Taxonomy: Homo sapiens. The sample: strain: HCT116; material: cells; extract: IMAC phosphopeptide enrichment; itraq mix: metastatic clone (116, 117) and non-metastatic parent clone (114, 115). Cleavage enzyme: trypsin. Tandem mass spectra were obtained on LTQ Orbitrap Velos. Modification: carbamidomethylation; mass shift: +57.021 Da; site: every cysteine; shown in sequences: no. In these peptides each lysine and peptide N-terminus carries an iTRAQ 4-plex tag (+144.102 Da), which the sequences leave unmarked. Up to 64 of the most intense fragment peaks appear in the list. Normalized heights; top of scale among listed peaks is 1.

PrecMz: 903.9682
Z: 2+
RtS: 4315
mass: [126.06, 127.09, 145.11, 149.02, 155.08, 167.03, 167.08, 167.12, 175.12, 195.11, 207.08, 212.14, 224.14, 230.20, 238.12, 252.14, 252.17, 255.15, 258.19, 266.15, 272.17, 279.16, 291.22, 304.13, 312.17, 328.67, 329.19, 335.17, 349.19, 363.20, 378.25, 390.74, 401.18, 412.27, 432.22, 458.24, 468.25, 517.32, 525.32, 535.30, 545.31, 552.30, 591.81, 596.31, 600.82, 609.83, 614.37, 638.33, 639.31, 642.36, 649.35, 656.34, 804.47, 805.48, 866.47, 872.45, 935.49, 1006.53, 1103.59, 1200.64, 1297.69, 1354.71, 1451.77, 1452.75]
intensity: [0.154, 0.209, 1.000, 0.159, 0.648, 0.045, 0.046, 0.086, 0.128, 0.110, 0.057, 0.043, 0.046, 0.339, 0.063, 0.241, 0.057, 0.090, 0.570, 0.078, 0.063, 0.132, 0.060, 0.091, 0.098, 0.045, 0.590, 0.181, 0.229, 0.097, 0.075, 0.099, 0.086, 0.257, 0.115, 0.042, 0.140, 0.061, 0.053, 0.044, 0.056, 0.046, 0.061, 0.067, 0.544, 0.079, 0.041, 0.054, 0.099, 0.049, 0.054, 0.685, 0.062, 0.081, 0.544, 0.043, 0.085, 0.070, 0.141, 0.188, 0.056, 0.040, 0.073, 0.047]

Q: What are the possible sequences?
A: LPGPPPAS(ph)PIPTEGPR 0.99

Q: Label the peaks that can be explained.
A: int. PG-CO 127.09, tag ion 145.11, int. PG 155.08, int. PP-CO 167.12, y1 175.12, int. PP 195.11, a1 230.20, int. PGP 252.14, y2-NH3 255.15, b1 258.19, int. PPA 266.15, y2 272.17, y3-NH3 312.17, y3 329.19, int. PGPP 349.19, int. PPPA 363.20, b3 412.27, y4 458.24, y9-H3PO4++ 468.25, y11-H3PO4++ 552.30, y12-H3PO4++ 600.82, y6-H2O 638.33, y6-NH3 639.31, y13-H3PO4++ 649.35, y6 656.34, y8 866.47, y9-H3PO4 935.49, y10-H3PO4 1006.53, y11-H3PO4 1103.59, y12-H3PO4 1200.64, y13-H3PO4 1297.69, y14-H3PO4 1354.71, y15-H3PO4 1451.77

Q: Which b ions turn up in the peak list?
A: b1 and b3.

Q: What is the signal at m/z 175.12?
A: That peak, m/z 175.12, is y1: the last residue (R), charge 1+.

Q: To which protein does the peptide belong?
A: Pecanex-like protein 3 (PCNX3, Q9H6A9), residues 1902 to 1917.